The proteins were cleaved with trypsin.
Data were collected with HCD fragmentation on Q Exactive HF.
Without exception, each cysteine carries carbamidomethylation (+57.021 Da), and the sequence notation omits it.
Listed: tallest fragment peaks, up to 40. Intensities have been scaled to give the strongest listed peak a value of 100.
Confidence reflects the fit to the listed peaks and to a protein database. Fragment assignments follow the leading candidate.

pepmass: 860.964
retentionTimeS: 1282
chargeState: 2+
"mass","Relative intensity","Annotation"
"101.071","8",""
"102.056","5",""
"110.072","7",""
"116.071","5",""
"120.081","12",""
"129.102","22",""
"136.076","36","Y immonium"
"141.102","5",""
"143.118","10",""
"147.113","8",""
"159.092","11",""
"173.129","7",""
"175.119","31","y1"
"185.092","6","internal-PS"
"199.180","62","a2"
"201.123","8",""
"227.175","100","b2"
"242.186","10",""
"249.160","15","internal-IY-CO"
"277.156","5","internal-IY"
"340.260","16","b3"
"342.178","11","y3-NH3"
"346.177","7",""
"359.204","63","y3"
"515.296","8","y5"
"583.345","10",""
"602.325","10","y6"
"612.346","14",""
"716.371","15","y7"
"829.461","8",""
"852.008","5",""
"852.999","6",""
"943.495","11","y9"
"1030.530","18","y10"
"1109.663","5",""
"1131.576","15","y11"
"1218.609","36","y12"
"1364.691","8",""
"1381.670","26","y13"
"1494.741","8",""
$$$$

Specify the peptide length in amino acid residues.
Number of residues: 16.

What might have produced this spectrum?
LLIYSTSNLNSGVPSR, firm

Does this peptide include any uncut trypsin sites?
The peptide contains none.

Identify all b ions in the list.
b2 and b3.